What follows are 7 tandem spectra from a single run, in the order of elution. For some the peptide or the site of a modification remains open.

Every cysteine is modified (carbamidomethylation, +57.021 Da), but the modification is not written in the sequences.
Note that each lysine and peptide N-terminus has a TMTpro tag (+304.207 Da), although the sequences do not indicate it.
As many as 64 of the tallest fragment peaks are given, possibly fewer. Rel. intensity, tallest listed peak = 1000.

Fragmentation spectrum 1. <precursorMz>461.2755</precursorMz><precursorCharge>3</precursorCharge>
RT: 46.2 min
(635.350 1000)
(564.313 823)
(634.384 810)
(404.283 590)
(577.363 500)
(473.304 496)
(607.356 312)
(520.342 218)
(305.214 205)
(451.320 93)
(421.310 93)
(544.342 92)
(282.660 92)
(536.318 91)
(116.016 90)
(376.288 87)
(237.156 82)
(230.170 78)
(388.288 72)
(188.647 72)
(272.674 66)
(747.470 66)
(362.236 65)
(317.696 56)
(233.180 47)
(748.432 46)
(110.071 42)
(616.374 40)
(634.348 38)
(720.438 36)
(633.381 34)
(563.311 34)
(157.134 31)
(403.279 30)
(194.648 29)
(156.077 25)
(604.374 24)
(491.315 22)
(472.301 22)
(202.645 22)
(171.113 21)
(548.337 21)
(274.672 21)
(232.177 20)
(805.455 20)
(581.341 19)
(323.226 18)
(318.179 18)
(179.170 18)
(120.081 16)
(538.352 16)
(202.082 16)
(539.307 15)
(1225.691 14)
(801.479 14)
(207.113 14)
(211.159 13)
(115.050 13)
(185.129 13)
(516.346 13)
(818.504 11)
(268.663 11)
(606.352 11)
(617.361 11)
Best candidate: VCALGGS[Dehydrated]K (probable)
Cleavages seen: 7 of 7
Ions assigned:
(635.350 1000) <b3>
(564.313 823) <b2>
(634.384 810) <y4>
(404.283 590) <b1>
(577.363 500) <y3>
(473.304 496) <unknown>
(607.356 312) <a3>
(520.342 218) <y2>
(305.214 205) <whole tag>
(451.320 93) <y1>
(421.310 93) <unknown>
(544.342 92) <unknown>
(282.660 92) <unknown>
(536.318 91) <a2>
(116.016 90) <unknown>
(376.288 87) <a1>
(237.156 82) <unknown>
(230.170 78) <unknown>
(388.288 72) <unknown>
(188.647 72) <unknown>
(272.674 66) <unknown>
(747.470 66) <y5>
(362.236 65) <unknown>
(317.696 56) <y4^2>
(233.180 47) <unknown>
(748.432 46) <b4>
(110.071 42) <unknown>
(616.374 40) <y4-18>
(634.348 38) <unknown>
(720.438 36) <a4>
(633.381 34) <unknown>
(563.311 34) <unknown>
(157.134 31) <AL-28 internal>
(403.279 30) <unknown>
(194.648 29) <unknown>
(156.077 25) <unknown>
(604.374 24) <unknown>
(491.315 22) <unknown>
(472.301 22) <unknown>
(202.645 22) <unknown>
(171.113 21) <LG internal>
(548.337 21) <unknown>
(274.672 21) <unknown>
(232.177 20) <unknown>
(805.455 20) <b5>
(581.341 19) <unknown>
(323.226 18) <unknown>
(318.179 18) <unknown>
(179.170 18) <unknown>
(120.081 16) <unknown>
(538.352 16) <unknown>
(202.082 16) <unknown>
(539.307 15) <unknown>
(1225.691 14) <unknown>
(801.479 14) <y6-17>
(207.113 14) <unknown>
(211.159 13) <unknown>
(115.050 13) <GG internal>
(185.129 13) <AL internal>
(516.346 13) <unknown>
(818.504 11) <y6>
(268.663 11) <unknown>
(606.352 11) <unknown>
(617.361 11) <y4-17>

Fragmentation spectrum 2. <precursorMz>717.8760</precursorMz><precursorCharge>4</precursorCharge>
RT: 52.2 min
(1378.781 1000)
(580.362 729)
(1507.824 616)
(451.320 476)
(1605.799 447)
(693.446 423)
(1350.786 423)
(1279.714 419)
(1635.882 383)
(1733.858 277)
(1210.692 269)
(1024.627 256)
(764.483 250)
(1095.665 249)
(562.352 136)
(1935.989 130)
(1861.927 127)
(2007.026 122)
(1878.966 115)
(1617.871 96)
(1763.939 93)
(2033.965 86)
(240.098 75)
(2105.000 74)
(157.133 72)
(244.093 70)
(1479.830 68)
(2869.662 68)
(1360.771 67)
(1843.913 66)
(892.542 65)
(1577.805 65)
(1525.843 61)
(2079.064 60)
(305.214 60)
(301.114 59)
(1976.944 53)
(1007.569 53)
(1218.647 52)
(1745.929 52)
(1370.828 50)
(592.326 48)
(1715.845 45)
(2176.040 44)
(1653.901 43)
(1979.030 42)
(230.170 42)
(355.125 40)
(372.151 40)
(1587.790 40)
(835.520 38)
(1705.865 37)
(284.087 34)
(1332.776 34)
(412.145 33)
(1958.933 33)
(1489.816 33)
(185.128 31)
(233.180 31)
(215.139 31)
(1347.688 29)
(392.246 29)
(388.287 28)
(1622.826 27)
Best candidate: SAEKADS[Phospho]VEQQDGAALEK (confident)
Cleavages seen: 14 of 17
Ions assigned:
(1378.781 1000) <b8-98>
(580.362 729) <y2>
(1507.824 616) <b9-98>
(451.320 476) <y1>
(1605.799 447) <b9>
(693.446 423) <y3>
(1350.786 423) <unknown>
(1279.714 419) <b7-98>
(1635.882 383) <b10-98>
(1733.858 277) <b10>
(1210.692 269) <b6>
(1024.627 256) <b4>
(764.483 250) <y4>
(1095.665 249) <b5>
(562.352 136) <y2-18>
(1935.989 130) <b13-98>
(1861.927 127) <b11>
(2007.026 122) <b14-98>
(1878.966 115) <b12-98>
(1617.871 96) <unknown>
(1763.939 93) <b11-98>
(2033.965 86) <b13>
(240.098 75) <unknown>
(2105.000 74) <b14>
(157.133 72) <AL-28 internal>
(244.093 70) <QD internal>
(1479.830 68) <unknown>
(2869.662 68) <unknown>
(1360.771 67) <unknown>
(1843.913 66) <b11-18>
(892.542 65) <y6>
(1577.805 65) <a9>
(1525.843 61) <unknown>
(2079.064 60) <unknown>
(305.214 60) <whole tag>
(301.114 59) <QDG internal>
(1976.944 53) <b12>
(1007.569 53) <y7>
(1218.647 52) <unknown>
(1745.929 52) <unknown>
(1370.828 50) <unknown>
(592.326 48) <b3>
(1715.845 45) <b10-18>
(2176.040 44) <b15>
(1653.901 43) <unknown>
(1979.030 42) <unknown>
(230.170 42) <unknown>
(355.125 40) <unknown>
(372.151 40) <QQD internal>
(1587.790 40) <b9-18>
(835.520 38) <y5>
(1705.865 37) <a10>
(284.087 34) <unknown>
(1332.776 34) <unknown>
(412.145 33) <unknown>
(1958.933 33) <b12-18>
(1489.816 33) <unknown>
(185.128 31) <AL internal>
(233.180 31) <unknown>
(215.139 31) <unknown>
(1347.688 29) <unknown>
(392.246 29) <b1>
(388.287 28) <unknown>
(1622.826 27) <unknown>

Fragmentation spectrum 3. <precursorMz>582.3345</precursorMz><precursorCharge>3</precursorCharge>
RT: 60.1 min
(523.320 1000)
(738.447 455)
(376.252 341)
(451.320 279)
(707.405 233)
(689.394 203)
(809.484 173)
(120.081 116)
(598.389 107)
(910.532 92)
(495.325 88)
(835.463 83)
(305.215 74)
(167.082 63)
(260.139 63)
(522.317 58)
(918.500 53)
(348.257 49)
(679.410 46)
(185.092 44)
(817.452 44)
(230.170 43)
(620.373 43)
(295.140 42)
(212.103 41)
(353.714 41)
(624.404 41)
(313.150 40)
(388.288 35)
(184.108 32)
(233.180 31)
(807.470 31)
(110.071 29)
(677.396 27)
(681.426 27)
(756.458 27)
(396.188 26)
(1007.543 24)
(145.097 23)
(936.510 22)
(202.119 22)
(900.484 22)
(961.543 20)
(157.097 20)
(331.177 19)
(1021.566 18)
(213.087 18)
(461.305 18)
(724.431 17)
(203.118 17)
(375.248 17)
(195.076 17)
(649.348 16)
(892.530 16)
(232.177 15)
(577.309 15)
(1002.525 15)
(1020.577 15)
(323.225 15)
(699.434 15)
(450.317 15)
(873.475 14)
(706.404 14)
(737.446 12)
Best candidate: AFPSQTAGT[Dehydrated]FK (likely)
Ions assigned:
(523.320 1000) <b2>
(738.447 455) <y4>
(376.252 341) <b1>
(451.320 279) <y1>
(707.405 233) <b4>
(689.394 203) <b4-18>
(809.484 173) <y5>
(120.081 116) <imm. F>
(598.389 107) <y2>
(910.532 92) <y6>
(495.325 88) <a2>
(835.463 83) <b5>
(305.215 74) <whole tag>
(167.082 63) <PS-18 internal>
(260.139 63) <unknown>
(522.317 58) <unknown>
(918.500 53) <b6-18>
(348.257 49) <a1>
(679.410 46) <a4>
(185.092 44) <PS internal>
(817.452 44) <b5-18>
(230.170 43) <unknown>
(620.373 43) <b3>
(295.140 42) <PSQ-18 internal>
(212.103 41) <AGT[Dehydrated] internal>
(353.714 41) <unknown>
(624.404 41) <unknown>
(313.150 40) <PSQ internal>
(388.288 35) <unknown>
(184.108 32) <unknown>
(233.180 31) <unknown>
(807.470 31) <a5>
(110.071 29) <unknown>
(677.396 27) <unknown>
(681.426 27) <y3>
(756.458 27) <unknown>
(396.188 26) <unknown>
(1007.543 24) <b7>
(145.097 23) <unknown>
(936.510 22) <b6>
(202.119 22) <unknown>
(900.484 22) <unknown>
(961.543 20) <unknown>
(157.097 20) <PS-28 internal>
(331.177 19) <unknown>
(1021.566 18) <y7-17>
(213.087 18) <unknown>
(461.305 18) <unknown>
(724.431 17) <unknown>
(203.118 17) <unknown>
(375.248 17) <unknown>
(195.076 17) <unknown>
(649.348 16) <unknown>
(892.530 16) <y6-18>
(232.177 15) <unknown>
(577.309 15) <unknown>
(1002.525 15) <unknown>
(1020.577 15) <y7-18>
(323.225 15) <unknown>
(699.434 15) <unknown>
(450.317 15) <unknown>
(873.475 14) <unknown>
(706.404 14) <unknown>
(737.446 12) <unknown>

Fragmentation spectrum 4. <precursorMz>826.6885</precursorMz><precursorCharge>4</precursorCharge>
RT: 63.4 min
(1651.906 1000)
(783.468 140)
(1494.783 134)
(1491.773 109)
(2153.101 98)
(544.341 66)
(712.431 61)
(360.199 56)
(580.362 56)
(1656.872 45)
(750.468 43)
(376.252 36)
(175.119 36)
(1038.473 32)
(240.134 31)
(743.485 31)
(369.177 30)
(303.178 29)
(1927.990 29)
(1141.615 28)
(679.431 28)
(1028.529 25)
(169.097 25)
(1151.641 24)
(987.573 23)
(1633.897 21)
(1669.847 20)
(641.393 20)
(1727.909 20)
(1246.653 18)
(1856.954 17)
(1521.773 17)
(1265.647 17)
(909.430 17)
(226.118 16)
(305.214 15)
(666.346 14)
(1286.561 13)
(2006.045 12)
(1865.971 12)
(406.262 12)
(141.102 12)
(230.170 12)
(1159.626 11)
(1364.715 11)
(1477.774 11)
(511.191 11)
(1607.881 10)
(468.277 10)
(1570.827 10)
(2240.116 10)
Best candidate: APAPAAPAAEPQAEAPVASSEQSVAVKE with a sodium ion in place of a proton (+21.982 Da); the site is not settled (probable)
Ions assigned:
(1651.906 1000) <unknown>
(783.468 140) <b6>
(1494.783 134) <unknown>
(1491.773 109) <unknown>
(2153.101 98) <y18>
(544.341 66) <b3>
(712.431 61) <b5>
(360.199 56) <unknown>
(580.362 56) <y2>
(1656.872 45) <unknown>
(750.468 43) <y4>
(376.252 36) <b1>
(175.119 36) <unknown>
(1038.473 32) <unknown>
(240.134 31) <APA internal>
(743.485 31) <unknown>
(369.177 30) <PAAE internal>
(303.178 29) <unknown>
(1927.990 29) <y16>
(1141.615 28) <unknown>
(679.431 28) <y3>
(1028.529 25) <y17^2>
(169.097 25) <unknown>
(1151.641 24) <b10>
(987.573 23) <unknown>
(1633.897 21) <unknown>
(1669.847 20) <b15>
(641.393 20) <b4>
(1727.909 20) <unknown>
(1246.653 18) <unknown>
(1856.954 17) <y15>
(1521.773 17) <unknown>
(1265.647 17) <unknown>
(909.430 17) <unknown>
(226.118 16) <unknown>
(305.214 15) <whole tag>
(666.346 14) <unknown>
(1286.561 13) <unknown>
(2006.045 12) <b19-18>
(1865.971 12) <b17>
(406.262 12) <unknown>
(141.102 12) <unknown>
(230.170 12) <unknown>
(1159.626 11) <unknown>
(1364.715 11) <unknown>
(1477.774 11) <unknown>
(511.191 11) <unknown>
(1607.881 10) <unknown>
(468.277 10) <unknown>
(1570.827 10) <unknown>
(2240.116 10) <b21>

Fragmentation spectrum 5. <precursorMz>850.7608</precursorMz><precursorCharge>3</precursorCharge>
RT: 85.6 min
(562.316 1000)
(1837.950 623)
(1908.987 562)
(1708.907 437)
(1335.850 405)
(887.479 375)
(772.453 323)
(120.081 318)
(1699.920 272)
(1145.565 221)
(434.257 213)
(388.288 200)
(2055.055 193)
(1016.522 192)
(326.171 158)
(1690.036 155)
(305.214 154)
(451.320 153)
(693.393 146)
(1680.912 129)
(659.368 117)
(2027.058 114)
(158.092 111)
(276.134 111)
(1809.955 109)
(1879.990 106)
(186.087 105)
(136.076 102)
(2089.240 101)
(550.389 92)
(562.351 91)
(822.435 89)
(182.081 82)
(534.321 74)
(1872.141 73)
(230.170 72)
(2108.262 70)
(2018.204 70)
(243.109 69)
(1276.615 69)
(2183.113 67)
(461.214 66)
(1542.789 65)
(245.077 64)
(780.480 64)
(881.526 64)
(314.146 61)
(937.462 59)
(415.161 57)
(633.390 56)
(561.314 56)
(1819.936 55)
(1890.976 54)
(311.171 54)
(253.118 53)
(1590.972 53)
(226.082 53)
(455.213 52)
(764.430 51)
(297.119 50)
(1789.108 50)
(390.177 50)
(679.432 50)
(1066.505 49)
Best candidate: EQPLDEEMKEAFQNAY (confident)
Cleavages seen: 13 of 15
Ions assigned:
(562.316 1000) <b2>
(1837.950 623) <b10>
(1908.987 562) <b11>
(1708.907 437) <b9>
(1335.850 405) <unknown>
(887.479 375) <b5>
(772.453 323) <b4>
(120.081 318) <imm. F>
(1699.920 272) <unknown>
(1145.565 221) <b7>
(434.257 213) <b1>
(388.288 200) <unknown>
(2055.055 193) <unknown>
(1016.522 192) <b6>
(326.171 158) <PLD internal>
(1690.036 155) <unknown>
(305.214 154) <whole tag>
(451.320 153) <unknown>
(693.393 146) <EMK internal>
(1680.912 129) <a9>
(659.368 117) <b3>
(2027.058 114) <unknown>
(158.092 111) <NA-28 internal>
(276.134 111) <FQ internal>
(1809.955 109) <a10>
(1879.990 106) <unknown>
(186.087 105) <NA internal>
(136.076 102) <imm. Y>
(2089.240 101) <unknown>
(550.389 92) <unknown>
(562.351 91) <KE internal>
(822.435 89) <EEMK internal>
(182.081 82) <y1>
(534.321 74) <a2>
(1872.141 73) <unknown>
(230.170 72) <unknown>
(2108.262 70) <unknown>
(2018.204 70) <unknown>
(243.109 69) <QN internal>
(1276.615 69) <b8>
(2183.113 67) <unknown>
(461.214 66) <AFQN internal>
(1542.789 65) <unknown>
(245.077 64) <DE internal>
(780.480 64) <unknown>
(881.526 64) <unknown>
(314.146 61) <QNA internal>
(937.462 59) <unknown>
(415.161 57) <unknown>
(633.390 56) <KEA internal>
(561.314 56) <unknown>
(1819.936 55) <b10-18>
(1890.976 54) <b11-18>
(311.171 54) <unknown>
(253.118 53) <y2>
(1590.972 53) <unknown>
(226.082 53) <unknown>
(455.213 52) <PLDE internal>
(764.430 51) <MKEA internal>
(297.119 50) <unknown>
(1789.108 50) <unknown>
(390.177 50) <FQN internal>
(679.432 50) <unknown>
(1066.505 49) <unknown>

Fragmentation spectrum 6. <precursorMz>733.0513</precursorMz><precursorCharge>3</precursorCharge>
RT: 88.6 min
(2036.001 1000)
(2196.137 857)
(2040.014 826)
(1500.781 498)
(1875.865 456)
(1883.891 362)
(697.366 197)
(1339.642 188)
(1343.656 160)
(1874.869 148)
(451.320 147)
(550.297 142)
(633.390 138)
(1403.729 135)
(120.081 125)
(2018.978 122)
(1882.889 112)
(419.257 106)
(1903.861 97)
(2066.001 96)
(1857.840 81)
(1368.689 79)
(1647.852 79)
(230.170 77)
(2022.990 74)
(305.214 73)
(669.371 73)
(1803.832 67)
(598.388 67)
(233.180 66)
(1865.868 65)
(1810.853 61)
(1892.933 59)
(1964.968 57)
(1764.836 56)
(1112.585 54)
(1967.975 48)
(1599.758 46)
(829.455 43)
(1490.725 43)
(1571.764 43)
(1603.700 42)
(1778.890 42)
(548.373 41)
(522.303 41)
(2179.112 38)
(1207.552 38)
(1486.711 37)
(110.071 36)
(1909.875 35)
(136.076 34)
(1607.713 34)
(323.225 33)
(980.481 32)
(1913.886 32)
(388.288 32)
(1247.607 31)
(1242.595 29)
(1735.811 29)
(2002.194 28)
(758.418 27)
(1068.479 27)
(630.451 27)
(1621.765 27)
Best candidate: NMFPPNLVEACFK with a sodium ion in place of a proton (+21.982 Da) (unlocalised) (probable)
Ions assigned:
(2036.001 1000) <unknown>
(2196.137 857) <unknown>
(2040.014 826) <unknown>
(1500.781 498) <y10>
(1875.865 456) <unknown>
(1883.891 362) <unknown>
(697.366 197) <b3>
(1339.642 188) <unknown>
(1343.656 160) <unknown>
(1874.869 148) <unknown>
(451.320 147) <y1>
(550.297 142) <b2>
(633.390 138) <unknown>
(1403.729 135) <y9>
(120.081 125) <imm. F>
(2018.978 122) <unknown>
(1882.889 112) <unknown>
(419.257 106) <b1>
(1903.861 97) <unknown>
(2066.001 96) <unknown>
(1857.840 81) <unknown>
(1368.689 79) <b9>
(1647.852 79) <y11>
(230.170 77) <unknown>
(2022.990 74) <unknown>
(305.214 73) <whole tag>
(669.371 73) <a3>
(1803.832 67) <unknown>
(598.388 67) <y2>
(233.180 66) <unknown>
(1865.868 65) <unknown>
(1810.853 61) <unknown>
(1892.933 59) <unknown>
(1964.968 57) <unknown>
(1764.836 56) <unknown>
(1112.585 54) <unknown>
(1967.975 48) <unknown>
(1599.758 46) <b11>
(829.455 43) <y4>
(1490.725 43) <unknown>
(1571.764 43) <a11>
(1603.700 42) <unknown>
(1778.890 42) <y12>
(548.373 41) <unknown>
(522.303 41) <a2>
(2179.112 38) <unknown>
(1207.552 38) <unknown>
(1486.711 37) <unknown>
(110.071 36) <unknown>
(1909.875 35) <unknown>
(136.076 34) <unknown>
(1607.713 34) <unknown>
(323.225 33) <unknown>
(980.481 32) <y5>
(1913.886 32) <unknown>
(388.288 32) <unknown>
(1247.607 31) <unknown>
(1242.595 29) <unknown>
(1735.811 29) <unknown>
(2002.194 28) <unknown>
(758.418 27) <y3>
(1068.479 27) <unknown>
(630.451 27) <unknown>
(1621.765 27) <unknown>

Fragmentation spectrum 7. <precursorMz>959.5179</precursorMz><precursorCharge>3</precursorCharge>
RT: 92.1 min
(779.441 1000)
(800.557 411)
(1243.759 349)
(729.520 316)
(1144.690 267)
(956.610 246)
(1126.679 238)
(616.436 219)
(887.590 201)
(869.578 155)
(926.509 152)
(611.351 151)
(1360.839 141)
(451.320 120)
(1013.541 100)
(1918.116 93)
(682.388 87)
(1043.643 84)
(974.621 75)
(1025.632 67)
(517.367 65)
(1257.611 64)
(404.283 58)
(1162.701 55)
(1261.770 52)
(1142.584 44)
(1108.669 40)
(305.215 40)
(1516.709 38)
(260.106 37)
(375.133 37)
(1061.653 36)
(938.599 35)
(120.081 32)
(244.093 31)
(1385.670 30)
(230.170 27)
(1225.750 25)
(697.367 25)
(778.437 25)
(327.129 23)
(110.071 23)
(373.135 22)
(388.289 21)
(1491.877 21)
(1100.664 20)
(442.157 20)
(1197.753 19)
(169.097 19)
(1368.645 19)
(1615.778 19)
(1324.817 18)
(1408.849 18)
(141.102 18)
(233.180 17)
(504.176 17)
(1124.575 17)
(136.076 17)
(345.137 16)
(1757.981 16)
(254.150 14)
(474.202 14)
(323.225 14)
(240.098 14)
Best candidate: VLVLASSSTVVMQDESFPACK (confident)
Cleavages seen: 20 of 20
Ions assigned:
(779.441 1000) <y4>
(800.557 411) <b5>
(1243.759 349) <b10-18>
(729.520 316) <b4>
(1144.690 267) <b9-18>
(956.610 246) <b7-18>
(1126.679 238) <unknown>
(616.436 219) <b3>
(887.590 201) <b6>
(869.578 155) <b6-18>
(926.509 152) <y5>
(611.351 151) <y2>
(1360.839 141) <b11>
(451.320 120) <y1>
(1013.541 100) <y6>
(1918.116 93) <unknown>
(682.388 87) <y3>
(1043.643 84) <b8-18>
(974.621 75) <b7>
(1025.632 67) <unknown>
(517.367 65) <b2>
(1257.611 64) <y8>
(404.283 58) <b1>
(1162.701 55) <b9>
(1261.770 52) <b10>
(1142.584 44) <y7>
(1108.669 40) <unknown>
(305.215 40) <whole tag>
(1516.709 38) <y10>
(260.106 37) <MQ internal>
(375.133 37) <MQD internal>
(1061.653 36) <b8>
(938.599 35) <unknown>
(120.081 32) <imm. F>
(244.093 31) <QD internal>
(1385.670 30) <y9>
(230.170 27) <unknown>
(1225.750 25) <unknown>
(697.367 25) <unknown>
(778.437 25) <unknown>
(327.129 23) <unknown>
(110.071 23) <unknown>
(373.135 22) <QDE internal>
(388.289 21) <unknown>
(1491.877 21) <b12>
(1100.664 20) <unknown>
(442.157 20) <unknown>
(1197.753 19) <unknown>
(169.097 19) <PA internal>
(1368.645 19) <y9-17>
(1615.778 19) <y11>
(1324.817 18) <unknown>
(1408.849 18) <unknown>
(141.102 18) <PA-28 internal>
(233.180 17) <unknown>
(504.176 17) <MQDE internal>
(1124.575 17) <y7-18>
(136.076 17) <unknown>
(345.137 16) <unknown>
(1757.981 16) <unknown>
(254.150 14) <unknown>
(474.202 14) <VMQD internal>
(323.225 14) <unknown>
(240.098 14) <unknown>

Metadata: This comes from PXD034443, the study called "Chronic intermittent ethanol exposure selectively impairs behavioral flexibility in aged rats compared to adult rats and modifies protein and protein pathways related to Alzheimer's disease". organism=Rattus norvegicus. Recorded for this sample: material: hippocampus; time: aged (70 weeks old at start); tmt mix: ethanol gavage and water gavage rats; fraction: 14. Digested with trypsin. MS used: Q Exactive HF.